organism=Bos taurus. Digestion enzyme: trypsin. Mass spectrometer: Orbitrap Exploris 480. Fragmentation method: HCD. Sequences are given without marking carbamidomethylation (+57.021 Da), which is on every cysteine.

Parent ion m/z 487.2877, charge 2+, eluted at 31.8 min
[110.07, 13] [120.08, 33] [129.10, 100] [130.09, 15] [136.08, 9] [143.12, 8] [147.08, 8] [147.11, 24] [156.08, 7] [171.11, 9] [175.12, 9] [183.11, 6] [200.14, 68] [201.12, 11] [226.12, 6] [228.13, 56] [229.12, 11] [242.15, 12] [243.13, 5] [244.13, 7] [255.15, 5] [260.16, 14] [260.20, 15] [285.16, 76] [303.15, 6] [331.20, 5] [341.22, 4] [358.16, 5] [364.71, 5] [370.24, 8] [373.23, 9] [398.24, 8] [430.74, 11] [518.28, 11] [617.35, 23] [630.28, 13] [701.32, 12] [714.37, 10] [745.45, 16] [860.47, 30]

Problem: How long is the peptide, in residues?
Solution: Residue count: 8.

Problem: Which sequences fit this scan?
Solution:
1) IDKVEELK (prob. 0.90)

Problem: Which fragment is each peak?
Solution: 129.10 (y1-H2O), 860.47 (y7), 147.11 (y1), 617.35 (y5), 745.45 (y6), 260.20 (y2), 130.09 (y1-NH3), 201.12 (a2), 518.28 (y4), 430.74 (y7^2), 229.12 (b2), 714.37 (b6), 373.23 (y6^2), 358.16 (internal VEE), 364.71 (y6-NH3^2)